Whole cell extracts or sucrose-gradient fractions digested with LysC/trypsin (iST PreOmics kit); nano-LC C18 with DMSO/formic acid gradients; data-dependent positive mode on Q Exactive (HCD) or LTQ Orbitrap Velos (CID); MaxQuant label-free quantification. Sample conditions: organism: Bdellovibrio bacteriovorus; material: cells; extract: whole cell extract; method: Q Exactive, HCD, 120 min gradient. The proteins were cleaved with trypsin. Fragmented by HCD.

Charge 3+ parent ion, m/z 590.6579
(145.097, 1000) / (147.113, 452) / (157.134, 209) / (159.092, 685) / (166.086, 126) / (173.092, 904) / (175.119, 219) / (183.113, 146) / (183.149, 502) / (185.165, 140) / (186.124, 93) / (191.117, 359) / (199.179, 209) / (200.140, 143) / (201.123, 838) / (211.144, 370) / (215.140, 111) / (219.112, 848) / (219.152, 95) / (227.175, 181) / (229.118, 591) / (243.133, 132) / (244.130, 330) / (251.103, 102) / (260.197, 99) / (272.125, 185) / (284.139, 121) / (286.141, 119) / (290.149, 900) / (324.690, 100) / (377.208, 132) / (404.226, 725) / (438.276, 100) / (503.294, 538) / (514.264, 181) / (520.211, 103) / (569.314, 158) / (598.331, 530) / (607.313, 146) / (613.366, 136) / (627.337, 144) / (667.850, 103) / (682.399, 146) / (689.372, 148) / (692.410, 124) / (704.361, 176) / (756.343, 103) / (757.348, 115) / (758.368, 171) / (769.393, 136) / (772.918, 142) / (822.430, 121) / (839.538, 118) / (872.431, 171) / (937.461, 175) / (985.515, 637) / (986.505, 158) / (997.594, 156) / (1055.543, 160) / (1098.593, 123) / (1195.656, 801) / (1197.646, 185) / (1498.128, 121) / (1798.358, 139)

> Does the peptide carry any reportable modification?
No, none.

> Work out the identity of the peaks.
- 147.11: y1 +K
- 377.21: y3 +TE
- 514.26: y4 +H
- 627.34: y5 +I
- 872.43: y7 +NM
- 985.52: y8 +I
- 1098.59: y9 +I
- 1195.66: y10 +P
- 598.33: y10++
- 173.09: b2 +TA
- 244.13: b3 +A
- 145.10: a2
- 290.15: internal-AAF
- 569.31: internal-PIINM
- 682.40: internal-PIINMI

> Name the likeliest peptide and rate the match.
TAAFAIPIINMIHTEK (0.99)

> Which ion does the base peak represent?
That peak, m/z 145.097, is a2: the first 2 residues (TA), charge 1+, minus CO.

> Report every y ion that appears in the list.
y1, y3, y4, y5, y7, y8, y9 and y10.